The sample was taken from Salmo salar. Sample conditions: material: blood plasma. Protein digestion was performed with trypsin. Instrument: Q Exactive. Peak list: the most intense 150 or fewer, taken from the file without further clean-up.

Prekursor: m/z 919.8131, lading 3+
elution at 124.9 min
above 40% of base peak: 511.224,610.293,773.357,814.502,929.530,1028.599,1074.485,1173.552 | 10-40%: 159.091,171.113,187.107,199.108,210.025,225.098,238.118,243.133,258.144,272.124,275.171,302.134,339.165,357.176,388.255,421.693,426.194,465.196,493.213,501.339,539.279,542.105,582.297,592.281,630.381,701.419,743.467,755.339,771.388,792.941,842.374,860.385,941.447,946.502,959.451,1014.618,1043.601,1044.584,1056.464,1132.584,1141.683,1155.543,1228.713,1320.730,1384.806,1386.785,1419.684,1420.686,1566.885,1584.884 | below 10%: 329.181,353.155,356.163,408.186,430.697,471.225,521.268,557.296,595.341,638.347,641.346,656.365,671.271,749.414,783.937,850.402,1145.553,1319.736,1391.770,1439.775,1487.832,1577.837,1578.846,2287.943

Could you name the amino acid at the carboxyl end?
K, lysine.

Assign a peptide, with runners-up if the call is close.
* SHGASAVYSVDVPTGTSLVDALELLQK, probability 99%

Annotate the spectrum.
[(275.171, "y_2"), (388.255, "y_3"), (501.339, "y_4"), (630.381, "y_5"), (743.467, "y_6"), (814.502, "y_7"), (929.530, "y_8"), (1028.599, "y_9"), (1141.683, "y_10"), (1228.713, "y_11"), (1386.785, "y_13"), (1487.832, "y_14"), (1584.884, "y_15"), (792.941, "y_15^2+"), (225.098, "b_2"), (353.155, "b_4"), (511.224, "b_6"), (610.293, "b_7"), (773.357, "b_8"), (860.385, "b_9"), (430.697, "b_9^2+"), (959.451, "b_10"), (1074.485, "b_11"), (1173.552, "b_12"), (258.144, "y_2-NH3"), (1566.885, "y_15-H2O"), (783.937, "y_15-H2O^2+"), (493.213, "b_6-H2O"), (592.281, "b_7-H2O"), (755.339, "b_8-H2O"), (842.374, "b_9-H2O"), (421.693, "b_9-H2O^2+"), (941.447, "b_10-H2O"), (471.225, "b_10-H2O^2+"), (1056.464, "b_11-H2O"), (1155.543, "b_12-H2O"), (582.297, "a_7"), (1145.553, "a_12"), (171.113, "AV internal"), (187.107, "SV internal"), (199.108, "PT internal"), (243.133, "LE internal"), (302.134, "SVD internal"), (329.181, "ASAV internal"), (357.176, "PTGT internal"), (465.196, "YSVD internal"), (557.296, "PTGTSL internal")]

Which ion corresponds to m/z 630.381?
What appears at m/z 630.381 is y_5, namely the last 5 residues (ELLQK), charge 1+.